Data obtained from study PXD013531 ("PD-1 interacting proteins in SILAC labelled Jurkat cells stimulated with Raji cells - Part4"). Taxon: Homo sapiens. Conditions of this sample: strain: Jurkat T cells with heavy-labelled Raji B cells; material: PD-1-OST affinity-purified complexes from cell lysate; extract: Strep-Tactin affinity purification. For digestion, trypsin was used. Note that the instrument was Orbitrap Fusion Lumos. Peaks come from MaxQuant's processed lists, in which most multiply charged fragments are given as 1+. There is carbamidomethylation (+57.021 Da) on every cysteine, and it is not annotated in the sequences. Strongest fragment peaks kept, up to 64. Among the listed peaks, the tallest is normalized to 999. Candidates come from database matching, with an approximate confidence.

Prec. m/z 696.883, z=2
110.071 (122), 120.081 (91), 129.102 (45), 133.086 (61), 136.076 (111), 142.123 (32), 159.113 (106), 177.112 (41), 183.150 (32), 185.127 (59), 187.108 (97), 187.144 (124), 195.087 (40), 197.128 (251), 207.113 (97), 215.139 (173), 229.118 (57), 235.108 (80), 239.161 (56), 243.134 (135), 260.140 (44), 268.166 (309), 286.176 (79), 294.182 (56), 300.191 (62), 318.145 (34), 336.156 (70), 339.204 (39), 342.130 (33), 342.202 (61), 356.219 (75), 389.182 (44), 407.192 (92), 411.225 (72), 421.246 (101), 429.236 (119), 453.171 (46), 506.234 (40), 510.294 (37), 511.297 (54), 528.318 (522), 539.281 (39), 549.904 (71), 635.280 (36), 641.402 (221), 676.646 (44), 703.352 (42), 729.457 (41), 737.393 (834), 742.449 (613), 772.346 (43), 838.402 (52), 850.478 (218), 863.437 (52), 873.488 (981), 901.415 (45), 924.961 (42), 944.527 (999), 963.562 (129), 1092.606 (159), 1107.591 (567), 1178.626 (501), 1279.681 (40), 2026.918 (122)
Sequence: LTAYAMTIPFVR(+10) (almost certain)
Mods: a heavy SILAC label on R12
Molecular formula: C59[13C]6H103N11[15N]4O16S
Calculated mass: 1391.7511 Da
Bond coverage: 9 of 11
Source protein: Trifunctional enzyme subunit alpha, mitochondrial (HADHA, P40939)
What each peak is: 185.127 = y1; 528.318 = y4; 641.402 = y5; 742.449 = y6; 873.488 = y7; 944.527 = y8; 1107.591 = y9; 1178.626 = y10; 1279.681 = y11; 215.139 = b2; 286.176 = b3; 197.128 = b2-H2O; 268.166 = b3-H2O; 187.144 = a2; 207.113 = AY-CO internal; 235.108 = AY internal; 318.145 = TAY-H2O internal; 336.156 = TAY internal; 407.192 = TAYA internal; 120.081 = Imm-F; 136.076 = Imm-Y